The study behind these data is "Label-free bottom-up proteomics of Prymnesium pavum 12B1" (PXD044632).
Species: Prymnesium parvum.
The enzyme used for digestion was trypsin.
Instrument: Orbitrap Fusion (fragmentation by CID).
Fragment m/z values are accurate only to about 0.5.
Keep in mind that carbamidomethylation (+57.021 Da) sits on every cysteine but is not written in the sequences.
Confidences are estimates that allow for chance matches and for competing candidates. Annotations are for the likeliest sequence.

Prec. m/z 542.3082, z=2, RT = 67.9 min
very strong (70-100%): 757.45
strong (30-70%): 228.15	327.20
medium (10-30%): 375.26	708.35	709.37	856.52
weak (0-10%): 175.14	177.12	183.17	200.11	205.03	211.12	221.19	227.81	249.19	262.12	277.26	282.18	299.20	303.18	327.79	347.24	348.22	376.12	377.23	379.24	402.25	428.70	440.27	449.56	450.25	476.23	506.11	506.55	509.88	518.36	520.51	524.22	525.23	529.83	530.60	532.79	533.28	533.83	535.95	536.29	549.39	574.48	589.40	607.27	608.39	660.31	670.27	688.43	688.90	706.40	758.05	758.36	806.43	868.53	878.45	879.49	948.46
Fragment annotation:
175.14	y(1)
375.26	y(3)
476.23	y(4)
660.31	y(6)
757.45	y(7)
379.24	y(7)(2+)
856.52	y(8)
228.15	b(2)
327.20	b(3)
608.39	b(6)
211.12	b(2)-17
299.20	a(3)
533.28	parent-18(2+)
376.12	y(3) 13C
Assignment: LNVPALTAER (confident, 99%)
Modified residues: none
Calculated monoisotopic mass: 1082.6084 Da
Precursor error: -6.0 ppm
Precursor neutral mass: 1082.602 Da